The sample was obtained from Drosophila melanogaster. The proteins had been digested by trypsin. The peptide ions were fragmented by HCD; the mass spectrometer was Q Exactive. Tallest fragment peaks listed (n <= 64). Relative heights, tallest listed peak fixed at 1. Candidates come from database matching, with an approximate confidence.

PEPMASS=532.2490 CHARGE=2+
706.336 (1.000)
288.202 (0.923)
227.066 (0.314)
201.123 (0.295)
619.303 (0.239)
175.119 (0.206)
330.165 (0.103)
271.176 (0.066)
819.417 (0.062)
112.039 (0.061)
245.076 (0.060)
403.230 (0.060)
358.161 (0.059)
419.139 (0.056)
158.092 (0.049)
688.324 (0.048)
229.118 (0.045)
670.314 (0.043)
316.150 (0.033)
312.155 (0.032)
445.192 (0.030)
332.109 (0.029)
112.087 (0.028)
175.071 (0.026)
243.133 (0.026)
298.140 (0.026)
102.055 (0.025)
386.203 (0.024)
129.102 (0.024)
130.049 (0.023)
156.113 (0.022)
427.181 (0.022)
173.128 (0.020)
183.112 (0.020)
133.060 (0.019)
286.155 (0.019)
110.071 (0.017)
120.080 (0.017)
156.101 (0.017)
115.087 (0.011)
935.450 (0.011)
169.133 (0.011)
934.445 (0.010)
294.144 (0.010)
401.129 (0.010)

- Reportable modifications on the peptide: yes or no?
  Yes, it is modified: acetylation on the N-terminus.

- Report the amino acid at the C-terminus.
  Arginine, R.

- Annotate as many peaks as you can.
  102.055 a1, 112.087 immonium R-NH3, 130.049 b1, 158.092 y1-NH3, 173.128 internal-IS-CO, 175.071 internal-SS, 175.119 y1, 183.112 internal-IS-H2O, 201.123 internal-IS, 227.066 b2-H2O, 229.118 internal-DI, 245.076 b2, 271.176 y2-NH3, 288.202 y2, 298.140 internal-DIS-H2O, 316.150 internal-DIS, 330.165 a3, 332.109 internal-SED, 358.161 b3, 386.203 y3-NH3, 403.230 y3, 419.139 internal-SSED, 427.181 b4-H2O, 445.192 b4, 619.303 y5, 688.324 y6-H2O, 706.336 y6, 819.417 y7, 934.445 y8, 935.450 y8 M+1

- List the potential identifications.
  (+42.01)-SDISSEDLR
Certainty: confident

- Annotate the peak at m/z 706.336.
  m/z 706.336: y6, the last 6 residues (SSEDLR), charge 1+.

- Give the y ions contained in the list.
  y1, y2, y3, y5, y6, y7 and y8.